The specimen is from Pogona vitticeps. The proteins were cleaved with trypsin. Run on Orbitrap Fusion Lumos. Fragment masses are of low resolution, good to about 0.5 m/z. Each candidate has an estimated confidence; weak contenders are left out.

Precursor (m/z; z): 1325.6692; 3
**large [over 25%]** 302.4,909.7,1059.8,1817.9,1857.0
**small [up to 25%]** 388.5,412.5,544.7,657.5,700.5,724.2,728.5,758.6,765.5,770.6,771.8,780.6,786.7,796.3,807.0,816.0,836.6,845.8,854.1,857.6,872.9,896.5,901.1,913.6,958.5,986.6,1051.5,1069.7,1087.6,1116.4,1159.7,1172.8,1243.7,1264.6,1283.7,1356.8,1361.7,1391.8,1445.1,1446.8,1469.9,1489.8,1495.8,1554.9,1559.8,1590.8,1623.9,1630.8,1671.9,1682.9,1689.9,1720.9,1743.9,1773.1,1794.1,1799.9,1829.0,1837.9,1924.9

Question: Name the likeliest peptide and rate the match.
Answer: ATKSPDEGAETPVYLALLPPGANGPHGQFVSDKTVQPW 99%

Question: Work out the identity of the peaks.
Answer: 1059.8 -> y(9)+; 1857.0 -> b(18)+; 302.4 -> y(2)+; 1051.5 -> y(20)-H2O++ or y(20)-NH3++; 1087.6 -> b(11)+; 816.0 -> b(16)++; 1743.9 -> b(17)+; 1283.7 -> b(13)+; 1630.8 -> b(16)+; 780.6 -> b(15)++; 758.6 -> y(6)+; 1559.8 -> b(15)+ or y(29)++; 1623.9 -> y(31)++; 1446.8 -> b(14)+; 1069.7 -> b(11)-H2O+; 724.2 -> b(14)++; 1924.9 -> y(18)+; 544.7 -> b(11)++; 958.5 -> a(10)+; 1116.4 -> b(33)+++ or y(21)++; 986.6 -> b(10)+; 1682.9 -> y(15)+; 388.5 -> b(4)+; 1391.8 -> y(12)+; 1445.1 -> y(27)++; 857.6 -> b(9)+

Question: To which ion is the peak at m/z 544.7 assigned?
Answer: What appears at m/z 544.7 is b(11)++, namely the first 11 residues (ATKSPDEGAET), charge 2+.